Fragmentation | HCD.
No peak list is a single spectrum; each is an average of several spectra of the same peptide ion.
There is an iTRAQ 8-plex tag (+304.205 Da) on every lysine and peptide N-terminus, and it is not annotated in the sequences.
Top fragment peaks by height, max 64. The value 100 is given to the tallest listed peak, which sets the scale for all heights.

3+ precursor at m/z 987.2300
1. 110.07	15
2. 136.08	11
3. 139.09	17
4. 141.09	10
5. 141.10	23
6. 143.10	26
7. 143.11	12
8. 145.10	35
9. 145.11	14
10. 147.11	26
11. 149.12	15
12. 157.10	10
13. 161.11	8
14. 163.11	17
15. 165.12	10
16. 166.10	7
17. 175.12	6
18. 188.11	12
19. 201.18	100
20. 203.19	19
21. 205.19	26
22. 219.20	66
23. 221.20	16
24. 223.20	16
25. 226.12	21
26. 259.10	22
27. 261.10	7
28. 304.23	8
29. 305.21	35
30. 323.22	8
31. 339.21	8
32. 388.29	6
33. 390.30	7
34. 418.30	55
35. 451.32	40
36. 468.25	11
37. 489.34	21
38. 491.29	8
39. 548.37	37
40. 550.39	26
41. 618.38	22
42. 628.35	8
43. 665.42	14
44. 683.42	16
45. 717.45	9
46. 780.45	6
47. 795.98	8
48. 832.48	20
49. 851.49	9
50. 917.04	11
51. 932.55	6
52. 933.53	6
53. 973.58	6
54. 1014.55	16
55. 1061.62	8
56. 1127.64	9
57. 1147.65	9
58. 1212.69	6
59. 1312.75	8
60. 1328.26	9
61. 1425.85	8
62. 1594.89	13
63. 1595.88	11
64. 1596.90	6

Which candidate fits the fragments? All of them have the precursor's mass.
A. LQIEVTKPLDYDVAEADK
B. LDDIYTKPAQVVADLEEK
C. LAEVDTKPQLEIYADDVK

The answer is C, LAEVDTKPQLEIYADDVK. Match counts for b and y ions: 2 for A, 2 for B and 18 for C.

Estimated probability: 99%
Fragment annotation: b_1 at 418.30, y_1 at 451.32, cleaved tag at 305.21, y_2 at 550.39, b_3 at 618.38, b_2 at 489.34, b_5 at 832.48, y_6 at 1014.55, b_7^2+ at 683.42, y_3 at 665.42, y_11 at 1594.89, imm. Y at 136.08, internal-PQLE at 468.25, y_11 isotope at 1595.88, b_11^2+ at 917.04, y_5 at 851.49, y_7 at 1127.64, b_4 at 717.45, b_9^2+ at 795.98, internal-PQL at 339.21, a_1 at 390.30, y_4 at 780.45, b_6 at 933.53, b_12^2+ at 973.58, y_11 2nd isotope at 1596.90